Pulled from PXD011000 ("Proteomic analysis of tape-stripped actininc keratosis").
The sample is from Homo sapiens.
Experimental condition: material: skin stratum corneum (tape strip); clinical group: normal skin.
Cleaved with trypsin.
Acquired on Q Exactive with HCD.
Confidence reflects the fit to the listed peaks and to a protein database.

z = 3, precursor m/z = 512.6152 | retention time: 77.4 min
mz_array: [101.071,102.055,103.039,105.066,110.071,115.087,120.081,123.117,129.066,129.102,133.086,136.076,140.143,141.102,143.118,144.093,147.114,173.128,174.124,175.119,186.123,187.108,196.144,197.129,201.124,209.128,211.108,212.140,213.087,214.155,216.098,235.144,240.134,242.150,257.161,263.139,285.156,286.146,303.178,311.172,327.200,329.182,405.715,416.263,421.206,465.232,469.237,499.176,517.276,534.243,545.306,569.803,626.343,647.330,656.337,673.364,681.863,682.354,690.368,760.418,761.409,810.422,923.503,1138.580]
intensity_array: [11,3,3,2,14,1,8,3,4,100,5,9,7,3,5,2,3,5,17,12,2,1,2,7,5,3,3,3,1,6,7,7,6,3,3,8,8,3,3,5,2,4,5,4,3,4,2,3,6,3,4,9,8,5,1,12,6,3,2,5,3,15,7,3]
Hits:
* (cam)-VQISQLHQEIQR (90%)
Molecular formula: C65H110N22O21
Precursor mass error: +1.4 ppm
Protein match: Keratin, type II cytoskeletal 78 (KRT78, Q8N1N4)
Protein positions: 327-338
Taxon: Homo sapiens
Precursor neutral mass: 1534.824 Da
Stretches of unproven order: S4-Q5
Fragment annotation:
a1 129.102
y6 810.422
immonium H 110.071
y1 175.119
y5 673.364
immonium Q 101.071
y9^2 569.803
y10^2 626.343
b2 285.156
internal SQ 216.098
y7 923.503
internal QI-28 214.155
y11-17^2 681.863
y8-18^2 517.276
y6^2 405.715
internal IS 201.124
internal QIS-18 311.172
internal IS-28 173.128
y4 545.306
y3 416.263
internal QIS 329.182
immonium E 102.055
y2 303.178
internal QI 242.150
a2 257.161
y11^2 690.368
y5-17 656.337